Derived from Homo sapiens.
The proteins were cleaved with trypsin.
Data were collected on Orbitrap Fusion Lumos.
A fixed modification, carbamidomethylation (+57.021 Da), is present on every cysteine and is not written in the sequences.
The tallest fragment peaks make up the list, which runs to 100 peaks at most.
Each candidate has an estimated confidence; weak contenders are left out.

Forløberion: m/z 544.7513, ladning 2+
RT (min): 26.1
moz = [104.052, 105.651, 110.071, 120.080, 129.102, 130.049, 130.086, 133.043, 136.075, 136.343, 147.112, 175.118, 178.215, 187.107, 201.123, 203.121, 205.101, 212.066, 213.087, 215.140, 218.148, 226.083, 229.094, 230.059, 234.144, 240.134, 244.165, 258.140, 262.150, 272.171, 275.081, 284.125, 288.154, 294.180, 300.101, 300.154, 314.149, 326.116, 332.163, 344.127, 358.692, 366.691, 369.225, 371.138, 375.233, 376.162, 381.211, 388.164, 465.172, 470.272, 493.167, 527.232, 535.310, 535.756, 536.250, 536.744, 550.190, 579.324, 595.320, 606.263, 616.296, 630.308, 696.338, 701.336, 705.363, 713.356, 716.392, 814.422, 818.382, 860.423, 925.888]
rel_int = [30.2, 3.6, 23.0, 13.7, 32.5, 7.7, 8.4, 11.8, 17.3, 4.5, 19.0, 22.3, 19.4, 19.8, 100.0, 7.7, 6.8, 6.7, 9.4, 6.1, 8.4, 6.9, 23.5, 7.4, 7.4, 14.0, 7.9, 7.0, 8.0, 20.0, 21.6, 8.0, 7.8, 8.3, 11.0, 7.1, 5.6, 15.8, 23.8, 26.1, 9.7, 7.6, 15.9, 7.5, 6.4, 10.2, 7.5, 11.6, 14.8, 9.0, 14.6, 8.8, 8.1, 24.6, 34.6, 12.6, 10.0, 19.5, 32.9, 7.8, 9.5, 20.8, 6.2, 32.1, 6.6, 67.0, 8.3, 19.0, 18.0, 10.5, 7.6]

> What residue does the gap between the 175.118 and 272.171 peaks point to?
Here the gap is 97.053, a match for proline (P) with its residue mass of 97.053.

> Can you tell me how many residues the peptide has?
It contains 9 residues.

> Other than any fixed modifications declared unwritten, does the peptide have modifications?
None to report.

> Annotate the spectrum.
y1 +R = 175.118 | y2 +P = 272.171 | y3 +P = 369.225 | y4 +T = 470.272 | y5 +C = 630.308 | y6 +A = 701.336 | y7 +L = 814.422 | b2 +CN = 275.081 | b3 +L = 388.164 | b3-NH3 = 371.138 | a1 = 133.043

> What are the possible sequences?
CNLACTPPR (confidence 0.99)

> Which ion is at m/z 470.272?
m/z 470.272 is y4: the last 4 residues (TPPR), charge 1+.

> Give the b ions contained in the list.
b2 and b3.